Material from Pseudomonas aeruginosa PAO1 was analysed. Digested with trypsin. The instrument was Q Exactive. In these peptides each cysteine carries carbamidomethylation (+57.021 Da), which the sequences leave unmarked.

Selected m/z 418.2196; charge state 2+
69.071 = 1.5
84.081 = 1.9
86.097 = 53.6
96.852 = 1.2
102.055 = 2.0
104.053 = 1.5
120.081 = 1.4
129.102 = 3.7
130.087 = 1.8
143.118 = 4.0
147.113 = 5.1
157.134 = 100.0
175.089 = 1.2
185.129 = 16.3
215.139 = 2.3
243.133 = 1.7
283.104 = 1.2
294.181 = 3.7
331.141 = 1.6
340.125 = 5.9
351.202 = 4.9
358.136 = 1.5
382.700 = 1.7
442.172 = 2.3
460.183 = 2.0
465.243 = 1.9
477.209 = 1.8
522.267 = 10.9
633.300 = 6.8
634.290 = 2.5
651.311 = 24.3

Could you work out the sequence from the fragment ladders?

The precursor has m/z 418.2196 and charge 2+, which gives a neutral mass of 834.425 Da.

For the y series, read from the C-terminus and start from water plus a proton (19.018):
y1 147.113: +128.095 = K
y2 294.181: +147.068 = F
y3 351.202: +57.021 = G
y4 465.243: +114.041 = N
y5 522.267: +57.024 = G
y6 651.311: +129.044 = E
The gap from the last y ion to the whole peptide (MH+) is 184.12, which corresponds to a gap (could be A + L/I, in either order)

Putting the steps together: [184.12]EGNGFK. This is not a full sequence.

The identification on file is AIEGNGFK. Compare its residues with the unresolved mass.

184.12 Da is AI, whose residues add up to 184.121.
Total: 834.424 Da calculated, 834.425 Da from the precursor.

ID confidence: high
Assigned peaks: imm. K-NH3 at 84.081 | imm. L/I at 86.097 | imm. E at 102.055 | imm. F at 120.081 | y1-H2O at 129.102 | y1-NH3 at 130.087 | y1 at 147.113 | a2 at 157.134 | b2 at 185.129 | internal-IE-CO at 215.139 | internal-IE at 243.133 | y2 at 294.181 | y3 at 351.202 | internal-EGNG at 358.136 | y7^2 at 382.700 | y4 at 465.243 | y5 at 522.267 | y6-H2O at 633.300 | y6 at 651.311